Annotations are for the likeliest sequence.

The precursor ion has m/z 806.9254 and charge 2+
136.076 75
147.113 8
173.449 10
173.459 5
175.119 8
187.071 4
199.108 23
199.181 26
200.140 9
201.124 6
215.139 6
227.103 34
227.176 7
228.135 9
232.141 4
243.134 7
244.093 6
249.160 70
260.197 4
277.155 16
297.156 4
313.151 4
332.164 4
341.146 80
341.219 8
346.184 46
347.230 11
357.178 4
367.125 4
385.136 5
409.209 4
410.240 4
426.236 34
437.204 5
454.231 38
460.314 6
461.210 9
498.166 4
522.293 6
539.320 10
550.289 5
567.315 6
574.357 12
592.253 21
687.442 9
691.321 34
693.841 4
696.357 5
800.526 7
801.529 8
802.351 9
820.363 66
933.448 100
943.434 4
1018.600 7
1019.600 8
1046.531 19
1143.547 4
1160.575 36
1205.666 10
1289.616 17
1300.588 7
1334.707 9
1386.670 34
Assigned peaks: 175.119 (y1 +R), 232.141 (y2 +G), 346.184 (y3 +N), 461.210 (y4 +D), 592.253 (y5 +M), 691.321 (y6 +V), 820.363 (y7 +E), 933.448 (y8 +I), 1046.531 (y9 +I), 1160.575 (y10 +N), 1289.616 (y11 +E), 1386.670 (y12 +P), 693.841 (y12^2), 227.176 (b2 +IL), 567.315 (b5 +PEN), 802.351 (y7-H2O), 1143.547 (y10-NH3), 550.289 (b5-NH3), 199.181 (a2), 539.320 (a5), 199.108 (PE-CO internal), 200.140 (NI-CO internal), 215.139 (IE-CO internal), 227.103 (PE internal), 228.135 (NI internal), 243.134 (IE internal), 244.093 (EN internal), 341.146 (PEN internal), 341.219 (NII internal), 357.178 (ENI internal), 454.231 (LPEN internal), 696.357 (PENIIE internal)
Best candidate: ILPENIIEVMDNGR
Assignment confidence: 99%
Chemical formula: C69H117N19O23S; Error: +4.5 ppm; Protein: DNA gyrase subunit B (gyrB, D5RE78); Species: Fusobacterium nucleatum; Measured neutral mass: 1611.836 Da; Order not fixed by the main ion series: none

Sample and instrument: The origin of the sample is Fusobacterium nucleatum subsp. nucleatum ATCC 23726. Sample details: strain: ATCC 23726; material: cells; genome: NZ_CP028109.1. Digest: trypsin. Instrument used: Orbitrap Fusion. Fragmentation used: HCD.